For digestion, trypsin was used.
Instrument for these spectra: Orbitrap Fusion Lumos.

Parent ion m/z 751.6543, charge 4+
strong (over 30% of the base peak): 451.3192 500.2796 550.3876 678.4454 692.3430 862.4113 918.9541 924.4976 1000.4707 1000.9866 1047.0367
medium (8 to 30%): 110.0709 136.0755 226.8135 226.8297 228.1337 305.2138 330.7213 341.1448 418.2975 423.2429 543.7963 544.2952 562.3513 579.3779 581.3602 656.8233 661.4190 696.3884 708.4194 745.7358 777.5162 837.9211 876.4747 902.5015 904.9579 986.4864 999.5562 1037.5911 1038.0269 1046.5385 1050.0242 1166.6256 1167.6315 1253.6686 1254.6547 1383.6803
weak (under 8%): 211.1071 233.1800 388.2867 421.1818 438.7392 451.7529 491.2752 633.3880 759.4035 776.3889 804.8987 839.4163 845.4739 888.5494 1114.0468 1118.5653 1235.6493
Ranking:
1) [+304.2071]-LAGEGEAGEHGAPAGDLYVQVQVK[+304.2071] - high
Calculated mass: 3002.5958 Da | Precursor error: -2.6 ppm | Bonds covered: 13 of 23 | Measured neutral mass: 3002.588 Da
Peak assignments:
862.41,b16(2+)
451.32,y1
918.95,b17(2+)
692.34,b12(2+)
550.39,y2
678.45,y3
136.08,imm Y
418.30,b1
777.52,y4
656.82,b11(2+)
661.42,y3-17
1050.02,b19(2+)
228.13,int(VQ)
305.21,whole tag
341.14,int(PAGD)
110.07,imm H
1383.68,b12
804.90,b15(2+)
776.39,b14(2+)
1114.05,b20(2+)
1118.57,b9
888.55,y5-17
Probably mixed in: [+304.2071]-LYDLDIESPGHEQK[+304.2071], charge 3, m/z 751.41; its peaks: y2 579.38, b2 581.36, b3 696.39, y3 708.42, y4 845.47, y5 902.50, b5 924.50, y6 999.56, b7 1166.63